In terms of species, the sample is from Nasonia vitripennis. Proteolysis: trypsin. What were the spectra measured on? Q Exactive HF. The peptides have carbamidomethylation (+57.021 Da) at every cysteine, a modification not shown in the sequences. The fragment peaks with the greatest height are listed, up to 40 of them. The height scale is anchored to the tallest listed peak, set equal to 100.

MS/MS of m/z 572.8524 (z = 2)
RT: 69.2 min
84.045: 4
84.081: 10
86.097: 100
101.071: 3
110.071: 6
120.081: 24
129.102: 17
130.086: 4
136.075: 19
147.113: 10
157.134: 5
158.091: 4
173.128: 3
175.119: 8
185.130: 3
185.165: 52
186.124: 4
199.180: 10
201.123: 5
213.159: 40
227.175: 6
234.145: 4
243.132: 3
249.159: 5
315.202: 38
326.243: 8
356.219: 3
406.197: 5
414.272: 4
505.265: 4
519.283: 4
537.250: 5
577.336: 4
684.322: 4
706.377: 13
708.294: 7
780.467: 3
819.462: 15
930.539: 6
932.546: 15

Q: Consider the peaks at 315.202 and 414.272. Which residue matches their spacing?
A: Observed difference: 99.070. Matching residue: valine (V). Residue mass: 99.068.

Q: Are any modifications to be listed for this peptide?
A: None to report.

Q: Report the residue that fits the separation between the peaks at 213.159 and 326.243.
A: The peaks are 113.084 apart, matching leucine or isoleucine (L/I) with residue mass 113.084.

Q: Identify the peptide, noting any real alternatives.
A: IVILEYVPAK
Match confidence: 99%

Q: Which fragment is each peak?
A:
  86.097 imm L/I
  185.165 a2
  213.159 b2
  315.202 y3
  136.075 imm Y
  129.102 y1-18
  932.546 y8
  819.462 y7
  706.377 y6
  84.081 imm K-17
  199.180 int. IL-28
  147.113 y1
  326.243 b3
  227.175 int. IL
  201.123 y2-17
  406.197 int. LEY
  130.086 y1-17
  414.272 y4
  577.336 y5
  519.283 int. ILEY
  84.045 imm E-18
  505.265 int. LEYV
  243.132 int. LE
  356.219 int. ILE

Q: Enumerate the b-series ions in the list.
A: b2 and b3.

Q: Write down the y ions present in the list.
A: y1, y3, y4, y5, y6, y7 and y8.

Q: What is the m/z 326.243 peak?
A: That peak, m/z 326.243, is b3: the first 3 residues (IVI), charge 1+.

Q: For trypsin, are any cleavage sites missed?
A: None.